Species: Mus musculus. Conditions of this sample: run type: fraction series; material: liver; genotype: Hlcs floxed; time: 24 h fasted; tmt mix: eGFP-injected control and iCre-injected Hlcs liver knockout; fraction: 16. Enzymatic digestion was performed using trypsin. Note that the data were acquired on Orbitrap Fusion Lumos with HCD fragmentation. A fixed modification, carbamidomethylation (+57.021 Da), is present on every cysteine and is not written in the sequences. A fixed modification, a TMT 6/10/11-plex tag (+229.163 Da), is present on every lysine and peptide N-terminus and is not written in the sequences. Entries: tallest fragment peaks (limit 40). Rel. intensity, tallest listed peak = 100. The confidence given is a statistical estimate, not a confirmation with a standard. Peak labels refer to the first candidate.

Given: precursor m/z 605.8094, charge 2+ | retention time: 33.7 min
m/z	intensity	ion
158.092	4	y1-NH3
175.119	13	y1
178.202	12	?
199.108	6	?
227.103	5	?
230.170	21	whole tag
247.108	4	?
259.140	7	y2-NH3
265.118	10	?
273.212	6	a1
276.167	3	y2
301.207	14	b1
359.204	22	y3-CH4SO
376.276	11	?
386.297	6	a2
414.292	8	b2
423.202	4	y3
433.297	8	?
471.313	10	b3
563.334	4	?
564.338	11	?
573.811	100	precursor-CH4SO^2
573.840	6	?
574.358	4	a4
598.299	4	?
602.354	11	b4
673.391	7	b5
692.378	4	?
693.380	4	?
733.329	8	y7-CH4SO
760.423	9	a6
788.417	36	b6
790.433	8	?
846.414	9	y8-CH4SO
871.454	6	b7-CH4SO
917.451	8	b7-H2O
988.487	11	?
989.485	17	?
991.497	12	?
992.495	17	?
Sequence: AIGMADM[Oxidation]TR - very strong, 99%
Precursor mass error: -0.5 ppm; Matched intensity: 67%; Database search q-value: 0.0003; Neutral mass: 1209.604 Da; Stretches of unproven order: none